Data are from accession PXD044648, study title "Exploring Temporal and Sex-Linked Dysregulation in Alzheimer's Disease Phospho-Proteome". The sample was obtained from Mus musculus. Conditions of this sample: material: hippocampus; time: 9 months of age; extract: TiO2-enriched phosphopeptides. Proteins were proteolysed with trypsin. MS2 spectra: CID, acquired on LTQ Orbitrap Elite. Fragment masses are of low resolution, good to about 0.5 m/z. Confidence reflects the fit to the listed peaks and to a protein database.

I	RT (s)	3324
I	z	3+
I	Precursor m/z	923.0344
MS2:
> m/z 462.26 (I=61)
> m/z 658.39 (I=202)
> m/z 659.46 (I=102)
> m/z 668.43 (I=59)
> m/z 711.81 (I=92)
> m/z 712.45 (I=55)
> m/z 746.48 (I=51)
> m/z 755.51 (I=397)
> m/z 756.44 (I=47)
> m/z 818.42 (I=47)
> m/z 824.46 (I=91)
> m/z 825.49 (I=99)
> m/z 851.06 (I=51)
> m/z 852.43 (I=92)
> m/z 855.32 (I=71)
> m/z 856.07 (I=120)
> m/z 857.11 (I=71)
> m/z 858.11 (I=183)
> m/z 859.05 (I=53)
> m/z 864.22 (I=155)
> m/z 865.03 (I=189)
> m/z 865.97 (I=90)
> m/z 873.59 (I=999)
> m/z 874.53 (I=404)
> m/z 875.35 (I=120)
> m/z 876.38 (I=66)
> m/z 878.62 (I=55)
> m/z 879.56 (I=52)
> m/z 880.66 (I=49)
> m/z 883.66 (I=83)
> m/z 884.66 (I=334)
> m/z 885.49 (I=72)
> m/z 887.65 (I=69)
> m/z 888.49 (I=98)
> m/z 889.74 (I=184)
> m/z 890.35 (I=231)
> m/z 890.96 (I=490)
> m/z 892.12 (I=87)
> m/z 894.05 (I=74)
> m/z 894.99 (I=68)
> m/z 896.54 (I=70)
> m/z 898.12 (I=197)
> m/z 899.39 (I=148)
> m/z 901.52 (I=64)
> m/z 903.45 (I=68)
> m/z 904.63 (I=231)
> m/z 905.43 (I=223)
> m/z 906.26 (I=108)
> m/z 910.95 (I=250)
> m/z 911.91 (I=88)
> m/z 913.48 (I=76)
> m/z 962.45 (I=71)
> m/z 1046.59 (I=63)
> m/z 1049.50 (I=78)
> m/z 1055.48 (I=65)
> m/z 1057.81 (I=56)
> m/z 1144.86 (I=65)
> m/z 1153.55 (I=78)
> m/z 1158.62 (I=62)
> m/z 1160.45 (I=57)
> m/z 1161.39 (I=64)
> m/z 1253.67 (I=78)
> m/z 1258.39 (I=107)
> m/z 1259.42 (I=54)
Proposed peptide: GNS[Phospho]LDSDEC[Carbamidomethyl]SLSSGTQSSGC[Carbamidomethyl]PVAESR
P(correct): 55%
Also possible: GNSLDS[Phospho]DEC[Carbamidomethyl]SLSSGTQSSGC[Carbamidomethyl]PVAESR, 40%
Measured neutral mass: 2766.081 Da
Ion assignments (first sequence):
- 462.26: y4
- 658.39: y6
- 659.46: y6 13C
- 711.81: y14^2
- 755.51: y15^2
- 818.42: y7
- 855.32: y17^2
- 890.35: precursor-H3PO4^3
- 898.12: b8 or b18-H3PO4^2
- 903.45: b17^2
- 962.45: y9
- 1049.50: y10
- 1153.55: b22^2
- 1158.62: y22^2
- 1253.67: b24^2
- 1258.39: b11
- 1259.42: b11 13C